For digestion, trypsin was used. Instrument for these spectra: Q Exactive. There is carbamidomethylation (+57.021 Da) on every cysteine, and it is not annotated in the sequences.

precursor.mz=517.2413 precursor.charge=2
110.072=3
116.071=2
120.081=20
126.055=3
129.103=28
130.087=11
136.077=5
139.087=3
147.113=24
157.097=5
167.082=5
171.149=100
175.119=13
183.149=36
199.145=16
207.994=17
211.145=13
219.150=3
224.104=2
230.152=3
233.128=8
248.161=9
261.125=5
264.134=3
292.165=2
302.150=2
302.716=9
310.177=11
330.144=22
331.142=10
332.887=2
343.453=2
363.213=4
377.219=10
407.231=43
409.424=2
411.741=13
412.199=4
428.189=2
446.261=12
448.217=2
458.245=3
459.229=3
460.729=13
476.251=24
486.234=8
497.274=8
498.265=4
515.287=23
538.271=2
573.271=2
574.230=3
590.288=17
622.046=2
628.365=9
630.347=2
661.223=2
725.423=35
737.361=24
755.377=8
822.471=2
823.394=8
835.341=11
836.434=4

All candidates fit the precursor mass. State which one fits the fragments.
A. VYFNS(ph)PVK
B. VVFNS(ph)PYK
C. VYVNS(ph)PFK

The answer is B. Totals of matched b and y ions: 1 for A, 6 for B and 2 for C.

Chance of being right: 0.99
Fragment assignments:
ion	m/z
imm(F)	120.081
y1-H2O	129.103
y1-NH3	130.087
imm(Y)	136.077
y1	147.113
a2	171.149
b2	199.145
internal PY-CO	233.128
internal PY	261.125
y2-H2O	292.165
y2	310.177
y3	407.231
y4-H3PO4	476.251
y4	574.230
y6-H3PO4	737.361
y6	835.341
y7-H3PO4	836.434